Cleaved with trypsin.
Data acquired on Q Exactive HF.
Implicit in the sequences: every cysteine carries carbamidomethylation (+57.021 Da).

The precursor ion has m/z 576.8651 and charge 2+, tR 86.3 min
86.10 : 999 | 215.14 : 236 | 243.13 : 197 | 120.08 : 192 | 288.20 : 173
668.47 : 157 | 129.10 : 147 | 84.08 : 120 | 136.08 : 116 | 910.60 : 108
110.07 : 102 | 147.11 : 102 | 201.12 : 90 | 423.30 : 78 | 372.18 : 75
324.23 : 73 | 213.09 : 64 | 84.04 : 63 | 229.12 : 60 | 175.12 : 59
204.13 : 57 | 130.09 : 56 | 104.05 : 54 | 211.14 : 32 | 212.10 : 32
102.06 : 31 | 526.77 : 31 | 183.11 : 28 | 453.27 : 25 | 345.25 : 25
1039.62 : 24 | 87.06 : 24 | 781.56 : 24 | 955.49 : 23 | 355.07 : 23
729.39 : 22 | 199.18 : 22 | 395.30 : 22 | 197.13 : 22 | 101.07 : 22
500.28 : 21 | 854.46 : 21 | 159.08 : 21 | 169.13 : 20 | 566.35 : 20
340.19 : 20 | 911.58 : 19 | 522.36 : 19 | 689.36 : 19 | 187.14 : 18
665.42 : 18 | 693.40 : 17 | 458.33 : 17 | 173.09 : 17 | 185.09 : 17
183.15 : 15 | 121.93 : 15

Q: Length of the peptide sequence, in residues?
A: A total of 10 residues.

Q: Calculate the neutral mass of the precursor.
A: 1151.716 Da, obtained as 2 × (m/z − 1.00728).

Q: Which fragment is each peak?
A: 147.11 is y1 +K | 345.25 is y3 +VV | 458.33 is y4 +L | 668.47 is y6 +PL | 781.56 is y7 +L | 910.60 is y8 +E | 1039.62 is y9 +E | 243.13 is b2 +IE | 372.18 is b3 +E | 129.10 is y1-H2O | 130.09 is y1-NH3 | 215.14 is a2 | 183.15 is internal-LP-CO | 211.14 is internal-LP | 324.23 is internal-LPL | 340.19 is internal-ELP | 423.30 is internal-PLLV | 453.27 is internal-ELPL | 522.36 is internal-PLLVV | 84.04 is E-H2O immonium | 84.08 is K-NH3 immonium | 86.10 is L/I immonium | 102.06 is E immonium

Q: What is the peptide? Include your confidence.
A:
* IEELPLLVVK 0.99

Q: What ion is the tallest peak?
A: Assignment for m/z 86.10: L/I immonium, i.e. the immonium ion of leucine or isoleucine.

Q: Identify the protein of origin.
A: Transcriptional repressor NrdR (nrdR, Q8DS88), residues 44 to 53.

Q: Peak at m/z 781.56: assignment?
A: The peak at m/z 781.56 is y7: the last 7 residues (LPLLVVK), charge 1+.

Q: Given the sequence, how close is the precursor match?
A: The deviation from the calculated m/z of 576.8656 is -0.8 ppm.